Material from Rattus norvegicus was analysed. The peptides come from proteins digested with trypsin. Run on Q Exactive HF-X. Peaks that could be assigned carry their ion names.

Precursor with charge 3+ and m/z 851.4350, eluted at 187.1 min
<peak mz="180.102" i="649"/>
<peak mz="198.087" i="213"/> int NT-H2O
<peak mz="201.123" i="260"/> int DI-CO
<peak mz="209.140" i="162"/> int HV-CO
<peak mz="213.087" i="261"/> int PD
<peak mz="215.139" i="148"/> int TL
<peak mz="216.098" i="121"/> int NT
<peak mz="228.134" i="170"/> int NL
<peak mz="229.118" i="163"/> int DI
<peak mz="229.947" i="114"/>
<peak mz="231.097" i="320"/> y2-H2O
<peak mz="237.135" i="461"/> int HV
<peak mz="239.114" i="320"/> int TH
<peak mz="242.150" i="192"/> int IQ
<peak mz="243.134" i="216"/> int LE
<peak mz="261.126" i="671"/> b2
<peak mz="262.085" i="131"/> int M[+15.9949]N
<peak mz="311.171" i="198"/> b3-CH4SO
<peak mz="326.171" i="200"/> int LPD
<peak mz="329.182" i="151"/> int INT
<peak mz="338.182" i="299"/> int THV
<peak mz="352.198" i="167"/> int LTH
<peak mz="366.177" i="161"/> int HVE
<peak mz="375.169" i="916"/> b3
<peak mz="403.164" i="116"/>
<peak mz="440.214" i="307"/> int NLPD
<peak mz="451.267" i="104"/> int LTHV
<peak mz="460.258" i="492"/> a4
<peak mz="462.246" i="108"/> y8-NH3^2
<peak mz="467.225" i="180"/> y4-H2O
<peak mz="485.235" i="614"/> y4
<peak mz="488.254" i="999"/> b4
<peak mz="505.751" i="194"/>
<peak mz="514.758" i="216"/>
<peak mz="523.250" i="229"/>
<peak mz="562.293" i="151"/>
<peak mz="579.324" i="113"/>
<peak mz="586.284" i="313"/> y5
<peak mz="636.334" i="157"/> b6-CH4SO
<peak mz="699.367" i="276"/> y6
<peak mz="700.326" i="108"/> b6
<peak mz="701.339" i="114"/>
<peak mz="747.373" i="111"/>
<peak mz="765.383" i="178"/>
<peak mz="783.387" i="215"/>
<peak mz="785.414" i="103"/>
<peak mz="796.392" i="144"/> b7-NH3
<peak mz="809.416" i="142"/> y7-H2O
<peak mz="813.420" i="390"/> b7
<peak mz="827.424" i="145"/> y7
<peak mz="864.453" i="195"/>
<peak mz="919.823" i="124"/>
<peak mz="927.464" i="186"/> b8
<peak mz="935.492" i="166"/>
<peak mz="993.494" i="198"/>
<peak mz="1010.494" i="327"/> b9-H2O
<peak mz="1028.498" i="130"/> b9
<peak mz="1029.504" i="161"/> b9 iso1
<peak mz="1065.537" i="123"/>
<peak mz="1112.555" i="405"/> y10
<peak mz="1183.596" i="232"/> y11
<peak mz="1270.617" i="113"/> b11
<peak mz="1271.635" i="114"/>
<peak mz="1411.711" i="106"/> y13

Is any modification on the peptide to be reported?
Yes - oxidation on M2.

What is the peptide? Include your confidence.
LM[+15.9949]NLPDINTLEVAGDIQLTHVET
Est. probability: 99%
Runners-up: none

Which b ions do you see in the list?
b2, b3, b4, b6, b7, b8, b9 and b11.

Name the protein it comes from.
Galectin-5 (Lgals5, P47967), residues 123 to 145.

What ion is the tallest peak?
You are looking at b4 at m/z 488.254, which corresponds to the first 4 residues (LMNL), charge 1+.